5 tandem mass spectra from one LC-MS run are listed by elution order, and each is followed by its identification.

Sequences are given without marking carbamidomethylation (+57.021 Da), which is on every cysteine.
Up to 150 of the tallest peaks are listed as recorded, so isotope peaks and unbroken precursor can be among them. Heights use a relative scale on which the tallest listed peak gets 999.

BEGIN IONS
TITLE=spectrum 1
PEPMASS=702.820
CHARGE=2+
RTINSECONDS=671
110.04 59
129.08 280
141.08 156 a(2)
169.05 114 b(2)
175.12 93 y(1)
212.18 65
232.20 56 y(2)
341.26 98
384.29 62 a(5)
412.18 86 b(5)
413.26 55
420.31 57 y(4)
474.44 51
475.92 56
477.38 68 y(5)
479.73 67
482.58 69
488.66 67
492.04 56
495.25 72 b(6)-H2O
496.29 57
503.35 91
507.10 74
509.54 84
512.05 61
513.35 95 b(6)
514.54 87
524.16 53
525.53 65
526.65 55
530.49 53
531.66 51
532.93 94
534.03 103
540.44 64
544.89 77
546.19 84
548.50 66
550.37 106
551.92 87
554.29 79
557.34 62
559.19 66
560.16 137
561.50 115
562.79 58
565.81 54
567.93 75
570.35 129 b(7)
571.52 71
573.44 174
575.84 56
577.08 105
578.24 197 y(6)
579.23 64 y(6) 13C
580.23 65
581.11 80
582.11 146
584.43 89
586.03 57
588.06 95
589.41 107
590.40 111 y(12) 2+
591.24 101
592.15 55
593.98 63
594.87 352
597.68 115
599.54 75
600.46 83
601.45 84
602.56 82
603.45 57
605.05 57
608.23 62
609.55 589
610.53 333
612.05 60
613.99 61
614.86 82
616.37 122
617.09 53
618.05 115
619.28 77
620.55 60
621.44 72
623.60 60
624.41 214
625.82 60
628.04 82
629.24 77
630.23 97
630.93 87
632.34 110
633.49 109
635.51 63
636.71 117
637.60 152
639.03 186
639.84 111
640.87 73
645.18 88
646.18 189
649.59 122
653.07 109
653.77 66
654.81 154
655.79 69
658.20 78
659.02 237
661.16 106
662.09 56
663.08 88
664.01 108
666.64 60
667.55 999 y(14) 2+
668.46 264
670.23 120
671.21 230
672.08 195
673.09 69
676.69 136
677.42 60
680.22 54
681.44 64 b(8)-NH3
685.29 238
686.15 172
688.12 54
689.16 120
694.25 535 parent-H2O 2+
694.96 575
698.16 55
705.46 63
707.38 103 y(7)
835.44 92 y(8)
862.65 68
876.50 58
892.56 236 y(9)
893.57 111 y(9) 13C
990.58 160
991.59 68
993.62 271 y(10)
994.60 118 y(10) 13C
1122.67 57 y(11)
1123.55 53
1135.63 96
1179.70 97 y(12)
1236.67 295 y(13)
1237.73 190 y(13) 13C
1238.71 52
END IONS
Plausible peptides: {"APGGETGQQ[Deamidated]TGTSGR": "probable", "APGGETGQ[Deamidated]QTGTSGR": "outside chance"}
Mods: deamidation on Q9 | Cleavages seen: 13 of 14 | Taxon: Toxoplasma gondii

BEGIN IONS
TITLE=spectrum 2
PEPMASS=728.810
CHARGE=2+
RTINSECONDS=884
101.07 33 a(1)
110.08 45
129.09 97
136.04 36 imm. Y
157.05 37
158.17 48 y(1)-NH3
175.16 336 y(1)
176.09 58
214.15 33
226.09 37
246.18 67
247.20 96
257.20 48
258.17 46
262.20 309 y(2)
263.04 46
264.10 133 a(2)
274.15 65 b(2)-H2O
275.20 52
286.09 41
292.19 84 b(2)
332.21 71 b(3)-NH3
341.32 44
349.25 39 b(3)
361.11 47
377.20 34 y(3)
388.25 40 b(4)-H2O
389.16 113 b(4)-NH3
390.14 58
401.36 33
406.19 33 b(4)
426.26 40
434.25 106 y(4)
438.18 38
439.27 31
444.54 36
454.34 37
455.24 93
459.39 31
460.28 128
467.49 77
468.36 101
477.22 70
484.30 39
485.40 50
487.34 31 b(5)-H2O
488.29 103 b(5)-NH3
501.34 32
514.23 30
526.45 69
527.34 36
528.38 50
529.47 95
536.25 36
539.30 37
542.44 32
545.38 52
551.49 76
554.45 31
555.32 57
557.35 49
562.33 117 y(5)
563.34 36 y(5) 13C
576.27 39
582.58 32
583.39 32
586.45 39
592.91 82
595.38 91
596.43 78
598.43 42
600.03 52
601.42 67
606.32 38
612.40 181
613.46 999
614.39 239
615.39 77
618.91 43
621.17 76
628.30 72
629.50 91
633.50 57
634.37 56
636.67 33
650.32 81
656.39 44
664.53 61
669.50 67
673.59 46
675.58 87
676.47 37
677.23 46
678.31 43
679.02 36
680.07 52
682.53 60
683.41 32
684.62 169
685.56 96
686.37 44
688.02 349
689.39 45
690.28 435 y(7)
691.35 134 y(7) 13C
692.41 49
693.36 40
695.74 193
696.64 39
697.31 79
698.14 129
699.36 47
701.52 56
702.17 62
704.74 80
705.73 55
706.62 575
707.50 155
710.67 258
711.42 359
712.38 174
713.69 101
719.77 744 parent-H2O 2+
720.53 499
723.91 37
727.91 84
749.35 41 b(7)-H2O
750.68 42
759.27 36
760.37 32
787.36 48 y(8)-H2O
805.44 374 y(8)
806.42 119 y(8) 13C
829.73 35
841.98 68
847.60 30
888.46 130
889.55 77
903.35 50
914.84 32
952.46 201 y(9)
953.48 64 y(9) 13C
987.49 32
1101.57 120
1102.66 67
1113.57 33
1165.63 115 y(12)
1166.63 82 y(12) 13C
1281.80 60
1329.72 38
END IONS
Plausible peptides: {"QYGGVM[Oxidation]N[Deamidated]GAQGDSR": "secure"}
Mods: oxidation on M6 and deamidation on N7 | Cleavages seen: 11 of 13 | Taxon: Toxoplasma gondii

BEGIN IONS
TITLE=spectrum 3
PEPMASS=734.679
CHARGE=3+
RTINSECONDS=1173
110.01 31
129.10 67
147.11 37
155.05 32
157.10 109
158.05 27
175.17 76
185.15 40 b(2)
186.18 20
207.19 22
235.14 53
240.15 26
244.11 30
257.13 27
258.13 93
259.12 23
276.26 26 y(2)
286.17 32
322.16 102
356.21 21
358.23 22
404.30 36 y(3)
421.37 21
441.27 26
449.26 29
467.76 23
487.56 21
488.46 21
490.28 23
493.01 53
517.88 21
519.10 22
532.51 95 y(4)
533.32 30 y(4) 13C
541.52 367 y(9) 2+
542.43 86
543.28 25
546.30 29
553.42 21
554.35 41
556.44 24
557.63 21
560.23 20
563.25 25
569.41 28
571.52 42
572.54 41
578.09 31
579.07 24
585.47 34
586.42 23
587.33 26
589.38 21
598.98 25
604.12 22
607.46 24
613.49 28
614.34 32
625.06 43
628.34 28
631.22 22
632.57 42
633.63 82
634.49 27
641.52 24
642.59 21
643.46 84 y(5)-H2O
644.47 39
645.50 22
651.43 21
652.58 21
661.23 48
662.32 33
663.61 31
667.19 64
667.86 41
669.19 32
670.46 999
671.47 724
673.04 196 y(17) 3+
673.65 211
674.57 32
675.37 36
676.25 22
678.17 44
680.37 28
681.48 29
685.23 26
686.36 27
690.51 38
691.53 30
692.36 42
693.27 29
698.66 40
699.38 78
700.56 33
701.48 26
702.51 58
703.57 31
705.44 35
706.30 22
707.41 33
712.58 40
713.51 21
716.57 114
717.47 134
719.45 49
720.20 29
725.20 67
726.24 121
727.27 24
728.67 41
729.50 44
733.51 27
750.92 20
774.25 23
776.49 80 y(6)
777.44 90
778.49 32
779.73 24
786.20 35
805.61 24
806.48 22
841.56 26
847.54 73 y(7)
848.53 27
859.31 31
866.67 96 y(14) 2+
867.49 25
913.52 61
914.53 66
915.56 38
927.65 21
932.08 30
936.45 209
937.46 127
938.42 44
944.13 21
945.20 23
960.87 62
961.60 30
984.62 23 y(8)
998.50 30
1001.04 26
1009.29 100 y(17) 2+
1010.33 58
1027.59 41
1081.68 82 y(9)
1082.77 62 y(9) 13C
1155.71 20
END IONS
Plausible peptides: {"AIPGMYNEEDPHADEKKEK as its M+1 isotope": "secure"}
Mods: none | Cleavages seen: 9 of 18 | Taxon: Toxoplasma gondii

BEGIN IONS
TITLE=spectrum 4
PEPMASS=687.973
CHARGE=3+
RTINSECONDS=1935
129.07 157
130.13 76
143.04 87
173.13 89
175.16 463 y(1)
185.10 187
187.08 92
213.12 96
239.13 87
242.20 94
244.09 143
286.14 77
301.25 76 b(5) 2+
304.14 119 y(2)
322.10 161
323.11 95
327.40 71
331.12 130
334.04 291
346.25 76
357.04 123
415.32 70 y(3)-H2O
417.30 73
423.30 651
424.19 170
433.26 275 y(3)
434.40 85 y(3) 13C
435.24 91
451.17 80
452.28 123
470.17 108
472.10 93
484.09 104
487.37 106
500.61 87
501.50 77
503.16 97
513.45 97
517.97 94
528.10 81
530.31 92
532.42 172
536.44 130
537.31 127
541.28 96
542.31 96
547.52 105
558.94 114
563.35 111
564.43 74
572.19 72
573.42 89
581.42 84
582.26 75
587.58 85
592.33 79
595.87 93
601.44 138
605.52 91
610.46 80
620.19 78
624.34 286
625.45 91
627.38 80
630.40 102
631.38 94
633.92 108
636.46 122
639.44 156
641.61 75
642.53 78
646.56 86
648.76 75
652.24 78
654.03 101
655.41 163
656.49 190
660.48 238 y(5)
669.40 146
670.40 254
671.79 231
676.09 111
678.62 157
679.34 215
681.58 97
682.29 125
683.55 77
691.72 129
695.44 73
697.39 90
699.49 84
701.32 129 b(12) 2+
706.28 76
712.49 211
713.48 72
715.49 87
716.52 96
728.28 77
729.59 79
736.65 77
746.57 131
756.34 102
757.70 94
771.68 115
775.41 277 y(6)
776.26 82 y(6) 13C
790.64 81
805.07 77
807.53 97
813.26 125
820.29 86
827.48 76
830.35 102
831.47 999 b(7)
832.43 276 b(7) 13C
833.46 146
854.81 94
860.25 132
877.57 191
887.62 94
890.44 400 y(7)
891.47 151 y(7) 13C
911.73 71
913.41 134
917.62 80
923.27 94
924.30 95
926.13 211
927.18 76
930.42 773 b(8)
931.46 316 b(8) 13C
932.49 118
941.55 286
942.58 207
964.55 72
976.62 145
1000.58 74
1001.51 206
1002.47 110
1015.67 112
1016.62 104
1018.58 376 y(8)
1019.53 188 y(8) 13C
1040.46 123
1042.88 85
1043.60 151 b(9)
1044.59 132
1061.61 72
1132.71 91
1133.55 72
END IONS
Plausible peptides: {"ERGEEDDVIQDDQVEER as its M+1 isotope": "secure"}
Mods: none | Cleavages seen: 10 of 16 | Taxon: Toxoplasma gondii

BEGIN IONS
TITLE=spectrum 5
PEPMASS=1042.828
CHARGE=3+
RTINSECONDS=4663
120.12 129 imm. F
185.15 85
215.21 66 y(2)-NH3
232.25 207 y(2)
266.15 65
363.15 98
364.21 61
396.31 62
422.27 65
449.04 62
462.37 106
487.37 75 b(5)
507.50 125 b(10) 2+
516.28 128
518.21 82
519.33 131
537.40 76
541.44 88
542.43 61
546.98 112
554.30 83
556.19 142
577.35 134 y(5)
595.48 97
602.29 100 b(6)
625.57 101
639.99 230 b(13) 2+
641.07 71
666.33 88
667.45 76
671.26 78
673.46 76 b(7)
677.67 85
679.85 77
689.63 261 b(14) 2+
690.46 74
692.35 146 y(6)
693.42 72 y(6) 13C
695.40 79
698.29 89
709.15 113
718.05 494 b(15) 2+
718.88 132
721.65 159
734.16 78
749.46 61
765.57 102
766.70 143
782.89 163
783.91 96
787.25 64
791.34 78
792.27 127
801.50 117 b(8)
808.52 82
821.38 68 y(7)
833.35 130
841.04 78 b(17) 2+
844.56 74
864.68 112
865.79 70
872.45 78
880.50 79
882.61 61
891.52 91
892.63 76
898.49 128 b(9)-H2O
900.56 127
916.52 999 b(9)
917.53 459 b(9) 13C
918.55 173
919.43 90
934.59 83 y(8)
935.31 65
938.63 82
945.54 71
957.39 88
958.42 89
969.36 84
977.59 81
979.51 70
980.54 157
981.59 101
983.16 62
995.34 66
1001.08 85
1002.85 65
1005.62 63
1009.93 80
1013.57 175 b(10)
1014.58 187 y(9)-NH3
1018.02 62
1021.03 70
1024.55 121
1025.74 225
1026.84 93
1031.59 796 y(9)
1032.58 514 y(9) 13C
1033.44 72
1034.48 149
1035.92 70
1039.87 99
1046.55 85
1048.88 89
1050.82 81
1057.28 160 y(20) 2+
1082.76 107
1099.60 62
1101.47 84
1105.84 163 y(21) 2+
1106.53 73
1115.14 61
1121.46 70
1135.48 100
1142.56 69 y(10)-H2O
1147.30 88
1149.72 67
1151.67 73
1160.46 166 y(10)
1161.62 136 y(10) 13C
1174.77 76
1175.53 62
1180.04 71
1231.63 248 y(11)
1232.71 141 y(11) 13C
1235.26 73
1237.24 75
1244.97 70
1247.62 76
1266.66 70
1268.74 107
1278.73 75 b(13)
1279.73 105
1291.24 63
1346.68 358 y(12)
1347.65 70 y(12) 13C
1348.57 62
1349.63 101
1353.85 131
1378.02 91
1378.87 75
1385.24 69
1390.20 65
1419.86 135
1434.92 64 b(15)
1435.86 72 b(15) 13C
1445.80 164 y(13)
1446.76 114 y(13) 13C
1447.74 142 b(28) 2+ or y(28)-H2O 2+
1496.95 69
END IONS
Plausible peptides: {"RGTATDAQDPPPAVGFVVDAEPLEDETDGR as its M+1 isotope": "secure"}
Mods: none | Cleavages seen: 19 of 29 | Taxon: Toxoplasma gondii

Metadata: Organism: Toxoplasma gondii. Digestion enzyme: trypsin. Source instrument: Orbitrap Eclipse. Expect fragment mass errors of up to 0.5 m/z.